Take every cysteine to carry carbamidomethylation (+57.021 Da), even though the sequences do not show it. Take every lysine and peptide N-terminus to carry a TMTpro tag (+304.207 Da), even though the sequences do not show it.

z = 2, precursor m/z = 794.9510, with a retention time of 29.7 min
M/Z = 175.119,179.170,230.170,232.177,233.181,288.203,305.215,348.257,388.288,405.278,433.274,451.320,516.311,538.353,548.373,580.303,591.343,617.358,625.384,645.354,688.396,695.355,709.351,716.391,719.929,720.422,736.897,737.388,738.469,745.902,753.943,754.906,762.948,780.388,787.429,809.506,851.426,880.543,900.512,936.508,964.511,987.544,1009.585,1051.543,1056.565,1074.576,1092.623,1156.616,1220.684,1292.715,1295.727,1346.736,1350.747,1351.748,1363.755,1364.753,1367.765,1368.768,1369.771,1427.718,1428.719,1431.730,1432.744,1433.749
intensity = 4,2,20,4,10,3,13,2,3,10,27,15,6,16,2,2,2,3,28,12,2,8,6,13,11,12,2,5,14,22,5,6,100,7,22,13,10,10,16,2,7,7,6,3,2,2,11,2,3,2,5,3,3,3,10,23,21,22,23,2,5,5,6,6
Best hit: QM[Oxidation]EAALSSK
P(correct): 99%
Modifications: oxidation on M2; Chemical formula: C55[13C]14H119N13[15N]4O22S; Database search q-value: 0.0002; Observed mass: 1587.887 Da
Matched peaks:
305.215	tag ion
405.278	a1
433.274	b1
451.320	y1
516.311	b2-CH4SO
538.353	y2
580.303	b2
625.384	y3
645.354	b3-CH4SO
709.351	b3
716.391	b4-CH4SO
738.469	y4
762.948	parent-CH4SO^2+
780.388	b4
787.429	b5-CH4SO
809.506	y5
851.426	b5
880.543	y6
900.512	b6-CH4SO
964.511	b6
987.544	b7-CH4SO
1009.585	y7
1051.543	b7
1074.576	b8-CH4SO
1092.623	y8-CH4SO
1156.616	y8

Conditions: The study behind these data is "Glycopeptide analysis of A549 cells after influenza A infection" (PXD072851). Conditions of this sample: organism: Homo sapiens; influenza A virus; strain: A549; material: cells; fraction: F13. Proteolytic enzyme: trypsin. Fragmentation was carried out by HCD.